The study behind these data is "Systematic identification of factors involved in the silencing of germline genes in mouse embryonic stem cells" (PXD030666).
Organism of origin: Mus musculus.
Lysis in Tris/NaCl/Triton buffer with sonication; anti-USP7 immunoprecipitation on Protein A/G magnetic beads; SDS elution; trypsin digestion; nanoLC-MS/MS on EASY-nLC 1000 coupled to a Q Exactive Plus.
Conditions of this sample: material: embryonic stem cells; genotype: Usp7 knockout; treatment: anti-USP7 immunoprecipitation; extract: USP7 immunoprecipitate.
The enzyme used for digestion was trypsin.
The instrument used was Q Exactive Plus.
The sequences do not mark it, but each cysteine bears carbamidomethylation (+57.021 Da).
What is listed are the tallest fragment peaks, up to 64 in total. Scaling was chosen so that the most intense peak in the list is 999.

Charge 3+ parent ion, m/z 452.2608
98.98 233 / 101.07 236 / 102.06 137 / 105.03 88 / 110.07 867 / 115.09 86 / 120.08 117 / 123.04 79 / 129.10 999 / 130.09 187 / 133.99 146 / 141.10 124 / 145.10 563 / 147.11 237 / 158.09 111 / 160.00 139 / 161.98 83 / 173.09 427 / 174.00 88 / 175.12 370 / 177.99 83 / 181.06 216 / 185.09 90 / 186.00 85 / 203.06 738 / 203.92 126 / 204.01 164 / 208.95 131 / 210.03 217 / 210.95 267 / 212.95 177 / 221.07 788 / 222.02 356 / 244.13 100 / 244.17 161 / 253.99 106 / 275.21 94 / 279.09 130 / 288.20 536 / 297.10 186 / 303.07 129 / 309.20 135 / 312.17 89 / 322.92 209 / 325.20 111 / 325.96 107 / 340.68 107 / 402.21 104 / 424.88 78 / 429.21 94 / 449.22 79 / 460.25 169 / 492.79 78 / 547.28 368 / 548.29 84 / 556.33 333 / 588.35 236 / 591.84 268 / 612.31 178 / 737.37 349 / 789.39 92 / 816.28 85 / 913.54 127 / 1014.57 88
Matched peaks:
147.11,y_1
275.21,y_2
913.54,y_8
556.33,y_10^2+
591.84,y_11^2+
173.09,b_2
244.13,b_3
129.10,y_1-H2O
130.09,y_1-NH3
145.10,a_2
102.06,imm E
Rank 1: TAAPTEGKNPLKK
Estimated confidence: high, 90%
Other possibilities: none found
Modifications: none; Formula: C59H103N17O19; Matched intensity: 25%; Cleavages seen: 5 of 12; Protein: RNA-binding protein 15 (Rbm15, Q0VBL3); Organism: Mus musculus; Residues whose order the peaks leave open: T1-A2, P4-T5, E6-L11